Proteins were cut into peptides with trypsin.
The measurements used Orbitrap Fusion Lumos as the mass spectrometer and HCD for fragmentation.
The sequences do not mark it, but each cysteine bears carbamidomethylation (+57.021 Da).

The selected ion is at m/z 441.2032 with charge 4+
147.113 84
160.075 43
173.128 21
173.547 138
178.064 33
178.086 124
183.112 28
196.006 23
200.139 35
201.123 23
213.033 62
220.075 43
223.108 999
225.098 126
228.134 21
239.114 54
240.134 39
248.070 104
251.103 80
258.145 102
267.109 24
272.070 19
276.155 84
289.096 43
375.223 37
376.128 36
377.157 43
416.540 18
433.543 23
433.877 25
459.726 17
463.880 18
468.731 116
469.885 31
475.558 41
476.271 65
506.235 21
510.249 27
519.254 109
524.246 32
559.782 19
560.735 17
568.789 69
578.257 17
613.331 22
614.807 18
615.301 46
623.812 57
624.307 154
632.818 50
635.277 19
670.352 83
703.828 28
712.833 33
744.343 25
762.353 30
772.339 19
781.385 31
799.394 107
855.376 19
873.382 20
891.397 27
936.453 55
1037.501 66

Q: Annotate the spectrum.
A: 147.11 = y1 | 276.16 = y2 | 375.22 = y3 | 476.27 = y4 | 613.33 = y5 | 670.35 = y6 | 799.39 = y7 | 936.45 = y8 | 468.73 = y8++ | 1037.50 = y9 | 519.25 = y9++ | 568.79 = y10++ | 632.82 = y11++ | 712.83 = y12++ | 475.56 = y12+++ | 251.10 = b2 | 258.15 = y2-H2O | 781.39 = y7-H2O | 459.73 = y8-H2O++ | 510.25 = y9-H2O++ | 559.78 = y10-H2O++ | 623.81 = y11-H2O++ | 624.31 = y11-NH3++ | 703.83 = y12-H2O++ | 223.11 = a2 | 173.13 = int VT-CO | 183.11 = int VT-H2O | 200.14 = int QV-CO | 201.12 = int VT | 220.08 = int SC-CO | 228.13 = int QV | 239.11 = int TH | 248.07 = int SC | 267.11 = int HE | 289.10 = int CQ | 376.13 = int SCQ

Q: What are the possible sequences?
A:
1) SYSCQVTHEGHTVEK - firm

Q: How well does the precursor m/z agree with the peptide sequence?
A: Theoretical m/z = 441.2020, thus error = +2.8 ppm.

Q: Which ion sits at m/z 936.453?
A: Peak m/z 936.453 -> y8: the last 8 residues (HEGHTVEK), charge 1+.

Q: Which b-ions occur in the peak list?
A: b2.